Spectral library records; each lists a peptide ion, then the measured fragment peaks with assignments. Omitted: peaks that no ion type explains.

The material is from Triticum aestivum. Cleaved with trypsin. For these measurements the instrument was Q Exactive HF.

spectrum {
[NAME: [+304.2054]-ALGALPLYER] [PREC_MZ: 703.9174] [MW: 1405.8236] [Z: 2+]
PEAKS
1031.586|75 = y9
918.502|75 = y8
790.444|17 = y6
730.469|31 = b5
677.359|45 = y5
660.332|30 = y5-NH3
617.388|46 = b4
489.330|25 = b2
450.197|19 = y3-NH3
376.245|100 = b1
211.143|32 = internal LP
175.118|92 = y1
136.075|64 = immonium Y
}
Conf.: 99%

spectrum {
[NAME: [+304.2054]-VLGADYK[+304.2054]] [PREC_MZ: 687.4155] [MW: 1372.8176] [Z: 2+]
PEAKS
970.547|22 = y6
857.464|10 = y5
760.445|42 = b5
729.406|22 = y3
645.417|24 = b4
614.376|61 = y2
517.361|34 = b2
451.314|29 = y1
404.277|100 = b1
376.282|18 = a1
305.210|29 = intact tag
136.075|13 = immonium Y
}
Conf.: 98%

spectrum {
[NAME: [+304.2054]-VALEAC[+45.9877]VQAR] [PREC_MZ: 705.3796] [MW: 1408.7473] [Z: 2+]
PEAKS
1006.479|100 = y9
937.473|9 = b6
935.442|29 = y8
822.357|21 = y7
804.350|5 = y7-H2O
788.479|10 = b5
717.441|13 = b4
693.316|33 = y6
622.278|8 = y5
588.399|11 = b3
475.315|25 = b2
404.278|58 = b1
376.282|13 = a1
374.214|6 = y3
357.188|7 = y3-NH3
314.171|6 = internal ALE
305.211|13 = intact tag
246.155|7 = y2
175.119|33 = y1
158.092|9 = y1-NH3
}
Conf.: 99%

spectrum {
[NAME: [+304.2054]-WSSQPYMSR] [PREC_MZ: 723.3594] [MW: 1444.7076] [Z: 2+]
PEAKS
955.425|100 = y8
868.394|32 = y7
793.409|32 = b4
653.306|62 = y5
636.281|20 = y5-NH3
491.288|28 = b1
463.293|20 = a1
305.209|19 = intact tag
175.118|45 = y1
158.092|14 = y1-NH3
}
Conf.: 99%

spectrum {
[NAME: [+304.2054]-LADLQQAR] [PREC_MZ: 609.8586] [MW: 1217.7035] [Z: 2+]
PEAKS
801.420|68 = y7
730.378|17 = y6
615.356|100 = y5
604.358|51 = b3
489.331|13 = b2
418.294|60 = b1
175.119|91 = y1
158.092|25 = y1-NH3
101.071|15 = immonium Q
}
Conf.: 98%